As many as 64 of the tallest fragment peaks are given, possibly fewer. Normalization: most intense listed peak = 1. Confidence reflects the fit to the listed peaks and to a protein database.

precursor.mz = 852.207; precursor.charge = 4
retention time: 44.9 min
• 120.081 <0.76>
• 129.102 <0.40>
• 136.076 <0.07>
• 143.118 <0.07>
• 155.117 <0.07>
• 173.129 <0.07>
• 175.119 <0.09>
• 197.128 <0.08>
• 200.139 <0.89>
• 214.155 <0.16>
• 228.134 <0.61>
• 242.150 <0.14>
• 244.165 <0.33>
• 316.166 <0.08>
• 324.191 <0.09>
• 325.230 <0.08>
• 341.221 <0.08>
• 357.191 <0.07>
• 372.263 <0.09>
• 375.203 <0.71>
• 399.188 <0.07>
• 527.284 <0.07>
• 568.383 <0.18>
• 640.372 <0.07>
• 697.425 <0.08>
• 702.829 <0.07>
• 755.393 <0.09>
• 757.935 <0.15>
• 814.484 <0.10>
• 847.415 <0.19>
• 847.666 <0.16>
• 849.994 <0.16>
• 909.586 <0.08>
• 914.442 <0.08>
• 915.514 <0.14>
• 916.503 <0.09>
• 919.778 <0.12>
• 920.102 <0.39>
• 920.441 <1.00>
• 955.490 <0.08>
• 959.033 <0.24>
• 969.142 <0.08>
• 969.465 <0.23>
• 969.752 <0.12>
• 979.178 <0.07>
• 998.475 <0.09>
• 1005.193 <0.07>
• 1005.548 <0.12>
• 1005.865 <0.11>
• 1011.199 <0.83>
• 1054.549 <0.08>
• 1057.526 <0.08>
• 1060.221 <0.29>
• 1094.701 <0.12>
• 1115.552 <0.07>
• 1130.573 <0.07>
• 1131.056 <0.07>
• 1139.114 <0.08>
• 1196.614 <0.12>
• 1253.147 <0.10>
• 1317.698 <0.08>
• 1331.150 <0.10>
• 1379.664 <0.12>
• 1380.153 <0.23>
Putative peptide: NLFPATEKLDGCTVSMALYDAAGKLVEPVKPK
Posterior probability: 0.90
Runners-up: -
Protein: beta-galactosidase (Amuc_0824, B2UQC2); Taxon: Akkermansia muciniphila; Precursor neutral mass: 3404.799 Da; Order not fixed by the main ion series: N1-L2, P4-K8, G11-V14, Y19-A22, G23-K24, L25-V26, P28-V29, P31-K32
Assignments:
y2: 244.165
y3: 372.263
y5: 568.383
y6: 697.425
y8: 909.586
y10: 1094.701
y14++: 757.935
y15++: 814.484
y16++: 849.994
y17++: 915.514
y18++: 959.033
y22++: 1139.114
y23++: 1196.614
y24++: 1253.147
y29+++: 1011.199
y30+++: 1060.221
b2: 228.134
b3: 375.203
y1-H2O: 129.102
b3-H2O: 357.191
a2: 200.139
int(PV): 197.128
int(FPA): 316.166
int(PATE): 399.188
int(PATEK): 527.284
int(PATEKL): 640.372
immonium F: 120.081
immonium Y: 136.076

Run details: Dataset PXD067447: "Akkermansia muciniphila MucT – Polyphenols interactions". Sample source (organism): Akkermansia muciniphila ATCC BAA-835. Digestion protease: trypsin. For these measurements the instrument was Orbitrap Exploris 480 and fragmentation was done by HCD.